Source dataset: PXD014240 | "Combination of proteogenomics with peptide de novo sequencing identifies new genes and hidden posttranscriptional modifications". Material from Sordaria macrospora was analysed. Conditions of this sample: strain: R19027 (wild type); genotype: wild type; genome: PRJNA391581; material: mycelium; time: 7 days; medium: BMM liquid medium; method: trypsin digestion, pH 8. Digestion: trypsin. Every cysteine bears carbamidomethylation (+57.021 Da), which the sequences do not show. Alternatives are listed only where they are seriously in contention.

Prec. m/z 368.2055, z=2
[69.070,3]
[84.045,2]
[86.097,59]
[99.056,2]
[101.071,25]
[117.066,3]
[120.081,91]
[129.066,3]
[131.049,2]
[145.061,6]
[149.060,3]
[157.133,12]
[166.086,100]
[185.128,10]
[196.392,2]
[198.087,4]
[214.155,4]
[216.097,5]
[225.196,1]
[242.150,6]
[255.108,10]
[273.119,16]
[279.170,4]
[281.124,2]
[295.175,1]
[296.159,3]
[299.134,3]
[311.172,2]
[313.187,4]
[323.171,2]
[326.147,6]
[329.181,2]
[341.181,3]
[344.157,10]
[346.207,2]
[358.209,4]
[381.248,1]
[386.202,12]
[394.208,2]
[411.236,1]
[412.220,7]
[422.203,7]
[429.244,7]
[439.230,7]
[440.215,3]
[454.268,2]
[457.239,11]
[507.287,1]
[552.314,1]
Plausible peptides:
* GSQIAIF, strong, 95%
Mods: none
Theoretical neutral mass: 734.3963 Da
Matched intensity: 86%
Backbone bonds with an ion: 5 of 6
Protein's organism: Sordaria macrospora
Specificity: one end was not made by the enzyme
Order not shown by the fragments: G1-S2
Ions assigned: y1 (166.09), Imm-F (120.08), Imm-L/I (86.10), Imm-Q (101.07), b3 (273.12), int. IA-CO (157.13), b4 (386.20), b5 (457.24), int. IA (185.13), b3-H2O (255.11), a5 (429.24), b5-H2O (439.23), b2 (145.06), int. QI (242.15), int. SQ (216.10), y2 (279.17), int. QIA (313.19), a4 (358.21), int. SQ-H2O (198.09), int. QI-CO (214.16), b5-NH3 (440.22), a2 (117.07), Imm-Q-NH3 (84.05), int. SQI-H2O (311.17), int. SQI (329.18), b6-H2O (552.31)